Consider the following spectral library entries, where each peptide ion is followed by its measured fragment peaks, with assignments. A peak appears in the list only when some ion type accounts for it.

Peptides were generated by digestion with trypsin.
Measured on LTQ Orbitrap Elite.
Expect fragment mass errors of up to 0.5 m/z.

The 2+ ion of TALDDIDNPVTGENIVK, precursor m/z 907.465
(473.36,13) = y4
(611.36,13) = b6-H2O
(659.32,46) = y6
(744.35,10) = b7
(760.44,64) = y7
(761.62,22) = y7 isotope
(821.50,21) = y15 2+
(840.49,20) = b8-H2O
(859.82,15) = y8
(898.66,28) = precursor-H2O 2+
(956.61,100) = y9
(957.72,50) = y9 isotope
(1054.66,19) = b10
(1070.79,38) = y10
(1155.73,15) = b11
(1185.74,37) = y11
(1324.65,10) = b13-NH3
(1551.78,13) = b15-NH3
Estimated confidence: secure

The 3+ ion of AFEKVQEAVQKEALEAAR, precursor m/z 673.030
(559.34,49) = y5
(593.36,52) = y11 2+
(630.36,59) = y6
(722.02,41) = y13 2+
(759.50,100) = y7
(760.50,48) = y7 isotope
(771.43,46) = y14 2+
(832.57,38) = b7
(899.89,37) = y16 2+
(903.51,34) = b8
(1002.66,32) = b9
Estimated confidence: secure

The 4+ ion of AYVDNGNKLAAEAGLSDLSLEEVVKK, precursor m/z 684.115
(559.58,12) = b11 2+
(563.15,8) = b5
(623.83,32) = b12 2+ or y11 2+
(659.62,19) = b13 2+
(708.91,56) = y13 2+
(744.53,28) = b15 2+ or y14 2+
(762.75,13) = y22 3+
(834.11,100) = y24 3+
(844.83,39) = y16 2+
Estimated confidence: secure

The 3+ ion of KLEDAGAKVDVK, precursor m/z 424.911
(128.99,6) = y1-H2O
(147.05,2) = y1
(228.14,5) = y2-H2O
(246.12,59) = y2
(394.46,33) = y8 2+
(407.30,15) = b8 2+
(486.34,17) = b4
(487.28,3) = b4 isotope
(514.36,100) = b10 2+
(573.15,14) = y11 2+
(685.34,2) = b7
Estimated confidence: secure